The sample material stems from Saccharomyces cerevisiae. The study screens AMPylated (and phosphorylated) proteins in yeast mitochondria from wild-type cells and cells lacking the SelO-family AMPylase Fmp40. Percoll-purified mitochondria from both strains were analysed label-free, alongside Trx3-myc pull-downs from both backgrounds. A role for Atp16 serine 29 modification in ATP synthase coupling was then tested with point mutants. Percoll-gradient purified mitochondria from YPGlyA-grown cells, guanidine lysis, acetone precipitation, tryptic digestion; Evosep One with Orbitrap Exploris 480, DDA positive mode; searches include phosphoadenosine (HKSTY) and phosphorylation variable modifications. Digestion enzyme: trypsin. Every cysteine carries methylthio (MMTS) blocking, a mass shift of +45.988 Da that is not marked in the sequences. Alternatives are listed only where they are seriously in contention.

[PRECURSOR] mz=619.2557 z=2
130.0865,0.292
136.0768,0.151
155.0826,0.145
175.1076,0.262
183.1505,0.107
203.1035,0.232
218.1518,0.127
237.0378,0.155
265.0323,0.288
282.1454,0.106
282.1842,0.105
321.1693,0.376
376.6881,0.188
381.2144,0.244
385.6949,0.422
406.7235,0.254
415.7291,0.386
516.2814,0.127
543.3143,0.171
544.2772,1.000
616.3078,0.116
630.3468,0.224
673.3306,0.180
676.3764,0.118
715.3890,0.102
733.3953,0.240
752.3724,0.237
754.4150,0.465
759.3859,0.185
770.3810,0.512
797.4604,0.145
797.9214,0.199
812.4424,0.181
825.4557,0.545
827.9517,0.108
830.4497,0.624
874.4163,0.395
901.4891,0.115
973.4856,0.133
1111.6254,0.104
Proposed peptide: CDVDESPDIAK - 99%
PTMs: only the fixed ones
Chemical formula: C49H80N12O21S2
Theoretical neutral mass: 1236.5002 Da
Cleavages seen: 6 of 10
Protein match: Thioredoxin-3, mitochondrial (TRX3, P25372)
Residues: 80-90
Taxon: Saccharomyces cerevisiae
Interpreted peaks: y8 = 874.4163, y1-NH3 = 130.0865, b2 = 265.0323, y6 = 630.3468, y7 = 759.3859, y5 = 543.3143, a2 = 237.0378, y9 = 973.4856, y2 = 218.1518